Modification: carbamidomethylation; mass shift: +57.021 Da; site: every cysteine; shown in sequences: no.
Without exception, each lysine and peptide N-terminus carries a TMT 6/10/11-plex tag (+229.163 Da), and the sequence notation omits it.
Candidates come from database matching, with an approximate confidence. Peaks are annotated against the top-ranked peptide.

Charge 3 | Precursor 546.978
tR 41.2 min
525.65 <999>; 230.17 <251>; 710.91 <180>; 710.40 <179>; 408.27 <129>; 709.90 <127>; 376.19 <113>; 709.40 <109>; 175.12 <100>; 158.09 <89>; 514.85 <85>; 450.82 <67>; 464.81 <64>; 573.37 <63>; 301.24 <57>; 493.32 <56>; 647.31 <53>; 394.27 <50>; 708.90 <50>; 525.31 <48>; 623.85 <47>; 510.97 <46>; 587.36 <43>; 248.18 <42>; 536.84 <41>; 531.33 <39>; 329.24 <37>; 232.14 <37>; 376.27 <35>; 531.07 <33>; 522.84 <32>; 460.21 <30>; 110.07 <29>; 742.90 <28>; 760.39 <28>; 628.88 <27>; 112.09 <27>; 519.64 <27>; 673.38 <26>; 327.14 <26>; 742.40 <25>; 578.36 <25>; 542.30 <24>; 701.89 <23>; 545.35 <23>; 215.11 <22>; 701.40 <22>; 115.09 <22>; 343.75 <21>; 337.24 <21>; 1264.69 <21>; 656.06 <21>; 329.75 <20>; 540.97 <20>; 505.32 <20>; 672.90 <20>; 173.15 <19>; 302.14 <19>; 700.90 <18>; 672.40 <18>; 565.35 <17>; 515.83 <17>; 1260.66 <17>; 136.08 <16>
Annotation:
mz,ion
175.12,y1
232.14,y2
329.24,b1
343.75,b2++
408.27,b3++
464.81,b4++
493.32,b5++
536.84,b6++
587.36,b7++
158.09,y1-NH3
215.11,y2-NH3
302.14,y3-NH3
647.31,y7-CH4SO
760.39,y8-CH4SO
578.36,b7-H2O++
301.24,a1
525.65,precursor-CH4SO+++
540.97,precursor-H2O+++
112.09,imm(R-NH3)
230.17,tag ion
Possible peptides:
- VKEIGSTM(ox)SGR [0.99]
PTMs: oxidation on M8 | Formula: C63[13C]8H125N17[15N]2O22S | Calculated mass: 1637.9176 Da | Intensity explained: 52% | Cleavages seen: 9 of 10 | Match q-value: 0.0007 | Precursor neutral mass: 1637.912 Da | Order not fixed by the main ion series: M8-S9

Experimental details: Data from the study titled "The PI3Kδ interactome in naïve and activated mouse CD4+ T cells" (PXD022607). Sampled organism(s): Mus musculus. Proteins were cut into peptides with trypsin. Instrument: Q Exactive Plus (fragmentation by HCD).